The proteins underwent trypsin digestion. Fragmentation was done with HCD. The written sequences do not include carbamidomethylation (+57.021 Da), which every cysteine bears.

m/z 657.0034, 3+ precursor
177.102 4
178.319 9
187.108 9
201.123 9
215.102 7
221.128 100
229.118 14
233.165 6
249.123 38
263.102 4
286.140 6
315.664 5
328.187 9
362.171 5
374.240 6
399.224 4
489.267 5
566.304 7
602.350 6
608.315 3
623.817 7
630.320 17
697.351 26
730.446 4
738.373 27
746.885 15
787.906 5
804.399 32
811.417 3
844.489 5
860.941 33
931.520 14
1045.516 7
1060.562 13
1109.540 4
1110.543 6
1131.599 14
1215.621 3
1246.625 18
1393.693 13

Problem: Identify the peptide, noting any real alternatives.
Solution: TFIDVFDAESNKLDNIK [0.99]

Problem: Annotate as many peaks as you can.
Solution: 187.108 = int(DV-CO) | 201.123 = int(ID-CO) | 215.102 = int(DV) | 221.128 = a2 | 229.118 = int(ID) | 249.123 = b2 | 263.102 = int(FD) | 328.187 = int(IDV) | 362.171 = int(DVF) | 374.240 = y3 | 489.267 = y4 | 566.304 = y10²⁺ | 602.350 = y5 | 623.817 = y11²⁺ | 697.351 = y12²⁺ | 730.446 = y6 | 738.373 = y13-NH3²⁺ | 746.885 = y13²⁺ | 804.399 = y14²⁺ | 844.489 = y7 | 860.941 = y15²⁺ | 931.520 = y8 | 1060.562 = y9 | 1131.599 = y10 | 1246.625 = y11 | 1393.693 = y12

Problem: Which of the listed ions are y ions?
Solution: y3, y4, y5, y6, y7, y8, y9, y10, y11, y12, y13, y14 and y15.

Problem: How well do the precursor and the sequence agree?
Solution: The theoretical value, m/z 657.0020, yields a relative error of +2.2 ppm.